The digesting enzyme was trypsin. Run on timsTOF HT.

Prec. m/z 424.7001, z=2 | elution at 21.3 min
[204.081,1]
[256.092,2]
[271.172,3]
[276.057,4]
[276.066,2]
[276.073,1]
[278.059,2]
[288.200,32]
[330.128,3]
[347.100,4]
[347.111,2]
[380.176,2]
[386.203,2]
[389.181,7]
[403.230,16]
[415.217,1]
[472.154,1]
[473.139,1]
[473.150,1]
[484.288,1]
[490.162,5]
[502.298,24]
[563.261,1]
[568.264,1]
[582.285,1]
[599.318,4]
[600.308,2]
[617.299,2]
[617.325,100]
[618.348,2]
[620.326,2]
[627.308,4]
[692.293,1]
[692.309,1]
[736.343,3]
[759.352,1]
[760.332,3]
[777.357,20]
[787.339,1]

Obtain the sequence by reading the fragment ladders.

The precursor, m/z 424.7001 with charge state 2+, has neutral mass 847.386 Da.

y ladder as read from the C-terminus, with water plus a proton (19.018) as the base:
y2 288.200: +269.182 = a gap (could be L/I + R, in either order)
y3 403.230: +115.030 = D
y4 502.298: +99.068 = V
y5 617.325: +115.027 = D
y6 777.357: +160.032 = C(+57.02)
Delta (MH+ - last y): 71.04 = A

What the steps support is AC(cam)DVD<gap 269.182>; they leave the rest open.

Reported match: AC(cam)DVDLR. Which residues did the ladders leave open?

Gap 269.182 -> LR (269.185)
The peptide's calculated mass is 847.386 Da.

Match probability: 99%
Peak labels: 204.08 -> a2 | 276.07 -> internal-C(cam)D | 288.20 -> y2 | 330.13 -> internal-DVD | 347.10 -> b3 | 380.18 -> y6-H2O(2+) | 386.20 -> y3-NH3 | 389.18 -> y6(2+) | 403.23 -> y3 | 484.29 -> y4-H2O | 490.16 -> internal-C(cam)DVD | 502.30 -> y4 | 599.32 -> y5-H2O | 617.33 -> y5 | 759.35 -> y6-H2O | 760.33 -> y6-NH3 | 777.36 -> y6